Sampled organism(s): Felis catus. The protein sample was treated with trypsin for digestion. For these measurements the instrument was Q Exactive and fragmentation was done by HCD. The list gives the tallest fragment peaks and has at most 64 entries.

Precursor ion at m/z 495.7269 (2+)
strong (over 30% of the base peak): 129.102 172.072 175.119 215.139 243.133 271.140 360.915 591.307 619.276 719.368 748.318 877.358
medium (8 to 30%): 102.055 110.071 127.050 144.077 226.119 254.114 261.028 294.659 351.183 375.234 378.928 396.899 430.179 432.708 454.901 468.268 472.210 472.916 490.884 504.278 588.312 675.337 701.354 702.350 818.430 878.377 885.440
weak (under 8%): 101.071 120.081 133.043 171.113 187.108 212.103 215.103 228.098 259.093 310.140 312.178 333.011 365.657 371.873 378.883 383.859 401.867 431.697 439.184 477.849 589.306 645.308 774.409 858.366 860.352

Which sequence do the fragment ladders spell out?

For the precursor at m/z 495.7269 in charge state 2+, the neutral mass is 989.439 Da.

y series, read from the C-terminus, beginning at water plus a proton (19.018):
y1 175.119: +156.101 = R
y2 312.178: +137.059 = H
y3 472.210: +160.032 = C(+57.02)
y4 619.276: +147.066 = F
y5 748.318: +129.042 = E
y6 877.358: +129.040 = E
The gap from the last y ion to the whole peptide (MH+) is 113.09, which corresponds to L/I

Record: peptide IEEFC(+57.02)HR, matched; mass 989.439 Da, calculated. Telling L from I takes more than these masses.

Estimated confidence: very strong
Peaks accounted for: {"E immonium": 102.055, "H immonium": 110.071, "F immonium": 120.081, "C(cam) immonium": 133.043, "y1": 175.119, "a2": 215.139, "b2": 243.133, "y4++": 310.140, "y2": 312.178, "y5-H2O++": 365.657, "y6-H2O++": 430.179, "y6++": 439.184, "y3": 472.210, "y4": 619.276, "y5": 748.318, "y6": 877.358}